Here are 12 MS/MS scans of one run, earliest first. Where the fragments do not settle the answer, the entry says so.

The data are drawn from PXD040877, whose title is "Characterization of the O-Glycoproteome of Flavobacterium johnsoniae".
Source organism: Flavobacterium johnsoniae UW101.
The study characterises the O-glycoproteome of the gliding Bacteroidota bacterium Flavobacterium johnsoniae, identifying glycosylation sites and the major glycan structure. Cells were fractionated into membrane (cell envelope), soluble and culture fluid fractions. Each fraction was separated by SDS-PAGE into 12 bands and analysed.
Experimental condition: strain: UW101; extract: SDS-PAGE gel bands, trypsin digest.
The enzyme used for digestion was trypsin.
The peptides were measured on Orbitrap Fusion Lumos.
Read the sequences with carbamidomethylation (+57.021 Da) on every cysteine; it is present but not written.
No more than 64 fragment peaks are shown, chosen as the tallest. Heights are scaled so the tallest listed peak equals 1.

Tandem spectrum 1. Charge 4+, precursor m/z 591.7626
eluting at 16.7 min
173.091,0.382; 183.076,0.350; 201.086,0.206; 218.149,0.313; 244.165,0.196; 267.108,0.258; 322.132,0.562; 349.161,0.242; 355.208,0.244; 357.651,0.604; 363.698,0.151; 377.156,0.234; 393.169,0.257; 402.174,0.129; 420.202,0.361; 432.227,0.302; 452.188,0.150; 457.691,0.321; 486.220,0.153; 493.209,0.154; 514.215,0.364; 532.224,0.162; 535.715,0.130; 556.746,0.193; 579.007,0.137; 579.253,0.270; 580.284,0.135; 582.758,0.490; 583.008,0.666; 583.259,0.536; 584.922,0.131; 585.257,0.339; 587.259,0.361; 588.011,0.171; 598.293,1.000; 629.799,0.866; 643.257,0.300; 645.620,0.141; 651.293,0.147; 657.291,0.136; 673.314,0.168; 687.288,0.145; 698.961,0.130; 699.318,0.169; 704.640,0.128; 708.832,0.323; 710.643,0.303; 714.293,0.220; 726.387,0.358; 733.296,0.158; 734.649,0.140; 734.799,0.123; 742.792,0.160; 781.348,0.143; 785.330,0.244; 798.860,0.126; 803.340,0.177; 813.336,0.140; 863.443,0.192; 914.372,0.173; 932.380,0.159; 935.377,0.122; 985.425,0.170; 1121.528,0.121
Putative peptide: none found

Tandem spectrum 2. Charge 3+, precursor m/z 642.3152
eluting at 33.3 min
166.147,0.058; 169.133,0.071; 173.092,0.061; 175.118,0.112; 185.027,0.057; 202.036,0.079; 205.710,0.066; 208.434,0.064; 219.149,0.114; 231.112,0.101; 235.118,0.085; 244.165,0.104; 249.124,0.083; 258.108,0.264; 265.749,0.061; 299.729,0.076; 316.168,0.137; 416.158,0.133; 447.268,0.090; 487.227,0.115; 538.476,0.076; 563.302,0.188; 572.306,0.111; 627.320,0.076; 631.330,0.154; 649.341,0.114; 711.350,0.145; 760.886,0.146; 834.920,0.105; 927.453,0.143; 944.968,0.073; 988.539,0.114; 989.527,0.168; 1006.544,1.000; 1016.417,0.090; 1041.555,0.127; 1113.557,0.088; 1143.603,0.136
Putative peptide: AGEFVYDHPFLW(ox)GSKR
Posterior probability: 75%
Also possible: none
Annotated peaks: y1 (175.118) | internal-HP (235.118) | b3 (258.108) | y5-18^2 (316.168) | internal-YDH (416.158) | y4 (447.268) | y9-18^2 (563.302) | y9^2 (572.306) | y5-18 (631.330) | y5 (649.341) | y11^2 (711.350) | y12^2 (760.886) | y15^2 (927.453) | y8-18 (988.539) | y8-17 (989.527) | y8 (1006.544) | y9 (1143.603)

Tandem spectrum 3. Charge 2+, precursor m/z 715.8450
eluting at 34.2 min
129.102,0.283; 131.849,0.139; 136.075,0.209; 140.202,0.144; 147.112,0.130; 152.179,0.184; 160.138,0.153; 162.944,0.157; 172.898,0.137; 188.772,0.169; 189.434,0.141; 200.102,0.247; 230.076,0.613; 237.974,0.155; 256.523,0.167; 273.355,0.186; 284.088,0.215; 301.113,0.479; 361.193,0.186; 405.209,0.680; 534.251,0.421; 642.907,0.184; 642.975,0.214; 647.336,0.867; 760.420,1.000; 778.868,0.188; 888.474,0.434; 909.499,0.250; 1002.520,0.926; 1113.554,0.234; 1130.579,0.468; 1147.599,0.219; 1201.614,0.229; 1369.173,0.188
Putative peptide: DNAQNQLLESE(me)R
Posterior probability: 85%
Also possible: none
Error: -3.0 ppm; Backbone bonds with an ion: 8 of 11; Species: Flavobacterium johnsoniae
Annotated peaks: internal-AQ (200.102) | b2 (230.076) | b3-17 (284.088) | b3 (301.113) | y3 (405.209) | y4 (534.251) | y5 (647.336) | y6 (760.420) | y7 (888.474) | y8 (1002.520) | y9-17 (1113.554) | y9 (1130.579) | y10 (1201.614)

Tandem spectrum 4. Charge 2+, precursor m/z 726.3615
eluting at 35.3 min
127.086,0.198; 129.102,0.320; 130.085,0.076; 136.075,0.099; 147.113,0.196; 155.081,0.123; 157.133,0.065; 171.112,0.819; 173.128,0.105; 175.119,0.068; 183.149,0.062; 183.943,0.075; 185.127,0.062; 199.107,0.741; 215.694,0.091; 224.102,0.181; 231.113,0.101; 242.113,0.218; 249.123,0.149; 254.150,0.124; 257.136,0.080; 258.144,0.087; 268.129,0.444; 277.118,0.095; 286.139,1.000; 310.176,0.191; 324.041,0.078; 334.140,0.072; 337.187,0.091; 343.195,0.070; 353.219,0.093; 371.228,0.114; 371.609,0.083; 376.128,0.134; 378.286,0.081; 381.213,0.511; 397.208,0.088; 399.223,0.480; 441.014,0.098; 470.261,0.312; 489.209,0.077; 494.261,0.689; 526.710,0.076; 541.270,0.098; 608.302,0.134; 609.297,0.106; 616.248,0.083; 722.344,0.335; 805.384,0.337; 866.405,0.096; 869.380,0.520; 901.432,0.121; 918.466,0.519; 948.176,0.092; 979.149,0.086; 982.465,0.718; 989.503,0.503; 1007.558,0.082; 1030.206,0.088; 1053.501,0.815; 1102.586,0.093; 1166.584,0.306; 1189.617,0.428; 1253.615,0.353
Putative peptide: (+26)-TASLAIM(ox)NNPSYK
Posterior probability: 85%
Also possible: none
Error: -2.9 ppm; Backbone bonds with an ion: 11 of 12; Species: Flavobacterium johnsoniae
Annotated peaks: y1-18 (129.102) | y1-17 (130.085) | immonium Y (136.075) | y1 (147.113) | internal-LA-28 (157.133) | a2 (171.112) | internal-LA (185.127) | b2 (199.107) | a3 (258.144) | b3-18 (268.129) | b3 (286.139) | y2 (310.176) | internal-ASLA (343.195) | a4 (371.228) | internal-M(ox)NN (376.128) | b4-18 (381.213) | y3 (397.208) | b4 (399.223) | b5 (470.261) | internal-IM(ox)NN (489.209) | y4 (494.261) | y5 (608.302) | y6 (722.344) | y7-64 (805.384) | y7 (869.380) | y8-64 (918.466) | y8 (982.465) | y9-64 (989.503) | y9 (1053.501) | y10-64 (1102.586) | y10 (1166.584) | y11-64 (1189.617) | y11 (1253.615)

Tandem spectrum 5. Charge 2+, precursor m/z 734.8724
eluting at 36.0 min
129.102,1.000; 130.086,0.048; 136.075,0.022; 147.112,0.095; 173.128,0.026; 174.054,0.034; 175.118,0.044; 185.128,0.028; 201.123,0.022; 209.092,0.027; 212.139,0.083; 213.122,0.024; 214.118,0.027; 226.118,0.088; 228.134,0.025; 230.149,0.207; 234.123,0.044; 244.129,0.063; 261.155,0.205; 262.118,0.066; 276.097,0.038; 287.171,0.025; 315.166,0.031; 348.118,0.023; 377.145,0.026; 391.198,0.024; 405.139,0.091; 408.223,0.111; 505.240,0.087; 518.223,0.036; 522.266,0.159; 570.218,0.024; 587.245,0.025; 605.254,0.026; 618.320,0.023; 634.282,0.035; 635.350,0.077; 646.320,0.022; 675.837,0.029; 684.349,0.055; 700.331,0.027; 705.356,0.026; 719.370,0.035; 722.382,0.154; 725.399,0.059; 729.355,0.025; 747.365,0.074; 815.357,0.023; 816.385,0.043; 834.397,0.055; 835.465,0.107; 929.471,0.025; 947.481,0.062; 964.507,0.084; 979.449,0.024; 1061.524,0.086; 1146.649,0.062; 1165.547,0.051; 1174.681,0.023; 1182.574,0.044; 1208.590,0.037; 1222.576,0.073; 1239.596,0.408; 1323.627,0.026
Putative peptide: TKGW(diox)ELSLNFNK
Posterior probability: 90%
Also possible: none
Error: -3.8 ppm; Backbone bonds with an ion: 11 of 11; Species: Flavobacterium johnsoniae
Annotated peaks: y1-18 (129.102) | y1-17 (130.086) | y1 (147.112) | internal-LS-28 (173.128) | internal-LS (201.123) | b2-18 (212.139) | b2-17 (213.122) | internal-LN (228.134) | b2 (230.149) | internal-NF-28 (234.123) | y2-17 (244.129) | y2 (261.155) | internal-NF (262.118) | internal-GW(diox) (276.097) | b3 (287.171) | internal-SLN (315.166) | internal-W(diox)E (348.118) | y3-17 (391.198) | internal-GW(diox)E (405.139) | y3 (408.223) | b4 (505.240) | internal-GW(diox)EL (518.223) | y4 (522.266) | y5-17 (618.320) | b5 (634.282) | y5 (635.350) | y11-17^2 (675.837) | y11^2 (684.349) | y6-17 (705.356) | a6 (719.370) | y6 (722.382) | b6-18 (729.355) | b6 (747.365) | b7-18 (816.385) | b7 (834.397) | y7 (835.465) | b8-18 (929.471) | b8 (947.481) | y8 (964.507) | b9 (1061.524) | y9-17 (1165.547) | y9 (1182.574) | b10 (1208.590) | y10-17 (1222.576) | y10 (1239.596)

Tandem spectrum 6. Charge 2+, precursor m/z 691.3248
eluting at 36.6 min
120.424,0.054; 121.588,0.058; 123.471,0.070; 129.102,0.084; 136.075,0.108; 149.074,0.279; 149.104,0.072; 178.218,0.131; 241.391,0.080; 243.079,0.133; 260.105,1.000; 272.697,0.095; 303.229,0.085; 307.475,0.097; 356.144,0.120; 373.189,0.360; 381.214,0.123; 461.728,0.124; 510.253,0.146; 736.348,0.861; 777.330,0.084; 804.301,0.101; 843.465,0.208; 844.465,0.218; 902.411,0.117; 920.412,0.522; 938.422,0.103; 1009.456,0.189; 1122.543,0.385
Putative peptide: MQLAW(ox)PEESFK
Posterior probability: 75%
Also possible: none
Annotated peaks: y1-18 (129.102) | b2-17 (243.079) | b2 (260.105) | internal-PEE (356.144) | b3 (373.189) | y3 (381.214) | y4 (510.253) | y6 (736.348) | y7-18 (920.412) | y7 (938.422) | y8 (1009.456) | y9 (1122.543)

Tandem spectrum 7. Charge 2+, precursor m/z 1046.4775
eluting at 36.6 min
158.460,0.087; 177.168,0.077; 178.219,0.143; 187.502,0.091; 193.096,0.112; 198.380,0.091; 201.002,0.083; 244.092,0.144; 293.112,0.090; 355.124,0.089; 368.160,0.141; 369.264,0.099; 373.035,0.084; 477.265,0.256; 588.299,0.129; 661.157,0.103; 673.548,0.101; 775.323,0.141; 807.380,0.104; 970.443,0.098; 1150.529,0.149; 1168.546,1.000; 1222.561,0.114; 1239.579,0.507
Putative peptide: FGYEDQLAPTYSN(deam)QTQTK
Posterior probability: 75%
Also possible: FGYEDQLAPTYSNQ(deam)TQTK (15%)
Species: Flavobacterium johnsoniae
Annotated peaks, assuming the first: internal-DQ (244.092) | internal-YE (293.112) | b3 (368.160) | y4 (477.265) | y5-17 (588.299) | y7 (807.380) | y8 (970.443) | y10-18 (1150.529) | y10 (1168.546) | y11-17 (1222.561) | y11 (1239.579)

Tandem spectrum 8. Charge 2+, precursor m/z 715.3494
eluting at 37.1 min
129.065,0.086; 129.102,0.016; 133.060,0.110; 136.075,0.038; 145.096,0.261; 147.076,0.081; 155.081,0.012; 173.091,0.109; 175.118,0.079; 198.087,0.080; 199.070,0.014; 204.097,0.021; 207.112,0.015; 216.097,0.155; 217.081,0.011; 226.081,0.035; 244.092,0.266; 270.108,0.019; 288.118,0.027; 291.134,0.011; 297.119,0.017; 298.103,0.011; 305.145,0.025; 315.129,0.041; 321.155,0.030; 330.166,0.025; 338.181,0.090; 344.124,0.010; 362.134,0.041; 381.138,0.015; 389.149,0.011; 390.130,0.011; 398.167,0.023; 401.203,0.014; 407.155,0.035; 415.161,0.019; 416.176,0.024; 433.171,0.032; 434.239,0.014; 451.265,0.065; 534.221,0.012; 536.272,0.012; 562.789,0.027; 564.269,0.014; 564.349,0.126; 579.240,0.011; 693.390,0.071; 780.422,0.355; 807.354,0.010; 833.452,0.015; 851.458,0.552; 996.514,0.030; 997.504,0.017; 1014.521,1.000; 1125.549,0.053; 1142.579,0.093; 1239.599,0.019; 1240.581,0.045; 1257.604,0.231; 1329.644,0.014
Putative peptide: TAN(deam)QYASELIYR
Posterior probability: 99%
Also possible: none
Error: -3.0 ppm; Backbone bonds with an ion: 10 of 11; Species: Flavobacterium johnsoniae
Annotated peaks: immonium Y (136.075) | a2 (145.096) | b2-18 (155.081) | b2 (173.091) | y1 (175.118) | internal-SE-18 (199.070) | internal-N(deam)Q-28 (216.097) | internal-SE (217.081) | internal-N(deam)Q (244.092) | b3-18 (270.108) | b3 (288.118) | internal-AN(deam)Q (315.129) | y2-17 (321.155) | internal-SEL (330.166) | y2 (338.181) | b4-18 (398.167) | internal-ASEL (401.203) | internal-N(deam)QY (407.155) | b4 (416.176) | y3-17 (434.239) | y3 (451.265) | y9-18^2 (562.789) | y4 (564.349) | b5 (579.240) | y5 (693.390) | y6 (780.422) | y7-18 (833.452) | y7 (851.458) | y8-18 (996.514) | y8-17 (997.504) | y8 (1014.521) | y9-17 (1125.549) | y9 (1142.579) | y10-18 (1239.599) | y10-17 (1240.581) | y10 (1257.604)

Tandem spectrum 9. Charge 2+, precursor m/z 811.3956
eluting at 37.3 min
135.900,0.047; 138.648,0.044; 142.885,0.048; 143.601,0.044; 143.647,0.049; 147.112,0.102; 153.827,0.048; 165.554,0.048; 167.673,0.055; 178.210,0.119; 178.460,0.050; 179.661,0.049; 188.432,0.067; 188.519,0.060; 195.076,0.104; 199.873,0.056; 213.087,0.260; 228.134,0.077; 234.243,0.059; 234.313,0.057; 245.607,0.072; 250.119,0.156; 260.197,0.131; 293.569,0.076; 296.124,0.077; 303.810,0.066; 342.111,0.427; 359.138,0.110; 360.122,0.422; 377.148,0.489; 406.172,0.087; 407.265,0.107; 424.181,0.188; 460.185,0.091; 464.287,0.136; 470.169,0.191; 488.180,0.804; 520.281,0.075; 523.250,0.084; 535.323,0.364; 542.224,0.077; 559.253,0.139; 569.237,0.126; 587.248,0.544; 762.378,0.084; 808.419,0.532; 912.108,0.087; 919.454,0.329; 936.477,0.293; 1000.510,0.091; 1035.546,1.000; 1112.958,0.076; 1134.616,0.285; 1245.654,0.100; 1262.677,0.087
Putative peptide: (+26)-EGM(ox)QVVQGTDAGFIK
Posterior probability: 90%
Also possible: none
Error: -3.1 ppm; Backbone bonds with an ion: 11 of 14; Species: Flavobacterium johnsoniae
Annotated peaks: y1 (147.112) | b2-18 (195.076) | b2 (213.087) | internal-QV (228.134) | y2 (260.197) | b3-64 (296.124) | b3-18 (342.111) | b3 (360.122) | y3 (407.265) | b4-64 (424.181) | a4 (460.185) | y4 (464.287) | b4-18 (470.169) | b4 (488.180) | b5-64 (523.250) | y5 (535.323) | a5 (559.253) | b5-18 (569.237) | b5 (587.248) | y8 (808.419) | y9-17 (919.454) | y9 (936.477) | y10 (1035.546) | y11 (1134.616) | y12-17 (1245.654) | y12 (1262.677)

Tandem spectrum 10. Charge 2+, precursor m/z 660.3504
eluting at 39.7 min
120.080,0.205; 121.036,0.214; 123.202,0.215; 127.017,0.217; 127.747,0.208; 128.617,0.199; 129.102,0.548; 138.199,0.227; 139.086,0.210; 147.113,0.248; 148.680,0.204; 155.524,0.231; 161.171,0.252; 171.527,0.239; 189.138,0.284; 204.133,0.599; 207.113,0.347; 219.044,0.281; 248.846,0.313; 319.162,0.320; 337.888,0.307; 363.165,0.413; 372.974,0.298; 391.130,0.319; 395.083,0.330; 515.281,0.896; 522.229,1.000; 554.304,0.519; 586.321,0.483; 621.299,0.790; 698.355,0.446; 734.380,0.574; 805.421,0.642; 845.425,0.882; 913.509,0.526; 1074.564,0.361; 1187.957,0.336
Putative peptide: (fo)-NIEHVLAPVDGK
Posterior probability: 65%
Also possible: none
Annotated peaks: y1-18 (129.102) | y1 (147.113) | y2 (204.133) | y3 (319.162) | y5 (515.281) | b4 (522.229) | y6 (586.321) | b5 (621.299) | b6 (734.380) | b7 (805.421)

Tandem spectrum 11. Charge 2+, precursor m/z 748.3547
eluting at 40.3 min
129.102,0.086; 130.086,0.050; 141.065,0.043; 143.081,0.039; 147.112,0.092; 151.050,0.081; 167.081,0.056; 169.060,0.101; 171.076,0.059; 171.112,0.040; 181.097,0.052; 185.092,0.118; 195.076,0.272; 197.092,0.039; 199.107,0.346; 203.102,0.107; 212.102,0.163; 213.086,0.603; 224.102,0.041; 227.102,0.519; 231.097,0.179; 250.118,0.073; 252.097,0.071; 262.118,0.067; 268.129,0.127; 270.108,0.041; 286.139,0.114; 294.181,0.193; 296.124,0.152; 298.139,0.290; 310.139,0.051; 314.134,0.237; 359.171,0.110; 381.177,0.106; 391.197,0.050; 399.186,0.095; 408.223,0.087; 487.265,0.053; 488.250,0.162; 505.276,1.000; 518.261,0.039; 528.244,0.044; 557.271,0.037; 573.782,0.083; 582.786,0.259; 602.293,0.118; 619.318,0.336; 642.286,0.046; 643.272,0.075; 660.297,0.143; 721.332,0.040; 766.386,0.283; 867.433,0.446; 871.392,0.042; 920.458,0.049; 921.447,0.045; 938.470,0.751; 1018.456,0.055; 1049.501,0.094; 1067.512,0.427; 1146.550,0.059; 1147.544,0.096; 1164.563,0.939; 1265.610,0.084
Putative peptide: (ac)-TSTPEATFNPNFK
Posterior probability: 85%
Also possible: none
Error: -2.8 ppm; Backbone bonds with an ion: 11 of 12; Species: Flavobacterium johnsoniae
Annotated peaks: y1-18 (129.102) | y1-17 (130.086) | y1 (147.112) | internal-TP-28 (171.112) | internal-TP-18 (181.097) | internal-TP (199.107) | a2 (203.102) | internal-NP (212.102) | b2-18 (213.086) | internal-PE (227.102) | b2 (231.097) | internal-FN (262.118) | internal-STP-18 (268.129) | internal-STP (286.139) | y2 (294.181) | internal-PEA (298.139) | b3-18 (314.134) | internal-FNP (359.171) | y3-17 (391.197) | internal-TPEA (399.186) | y3 (408.223) | y4-18 (487.265) | y4-17 (488.250) | y4 (505.276) | y10-18^2 (573.782) | y10^2 (582.786) | y5-17 (602.293) | y5 (619.318) | internal-PEATFN (660.297) | y6 (766.386) | y7 (867.433) | y8-18 (920.458) | y8-17 (921.447) | y8 (938.470) | y9-18 (1049.501) | y9 (1067.512) | y10-18 (1146.550) | y10-17 (1147.544) | y10 (1164.563) | y11 (1265.610)

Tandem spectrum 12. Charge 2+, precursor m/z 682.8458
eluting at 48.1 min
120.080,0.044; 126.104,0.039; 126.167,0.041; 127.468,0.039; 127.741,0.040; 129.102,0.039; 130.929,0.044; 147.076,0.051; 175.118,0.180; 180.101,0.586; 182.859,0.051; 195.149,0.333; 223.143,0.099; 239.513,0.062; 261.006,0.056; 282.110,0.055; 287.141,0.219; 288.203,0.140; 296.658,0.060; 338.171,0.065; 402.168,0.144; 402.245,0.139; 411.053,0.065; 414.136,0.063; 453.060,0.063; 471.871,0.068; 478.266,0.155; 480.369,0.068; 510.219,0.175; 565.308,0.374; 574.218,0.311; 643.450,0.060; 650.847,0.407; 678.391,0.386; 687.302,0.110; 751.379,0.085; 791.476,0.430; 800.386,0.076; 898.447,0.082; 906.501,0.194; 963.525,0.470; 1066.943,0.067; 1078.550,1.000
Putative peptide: (+26)-LM(ox)DGDLIYNLR
Posterior probability: 90%
Also possible: none
Error: -2.6 ppm; Backbone bonds with an ion: 9 of 10; Species: Flavobacterium johnsoniae
Annotated peaks: y1 (175.118) | b2-64 (223.143) | b2 (287.141) | y2 (288.203) | b3-64 (338.171) | b3 (402.168) | y3 (402.245) | b5-64 (510.219) | y4 (565.308) | b5 (574.218) | prec-64^2 (650.847) | y5 (678.391) | b6 (687.302) | y6 (791.476) | b7 (800.386) | y7 (906.501) | y8 (963.525) | y9 (1078.550)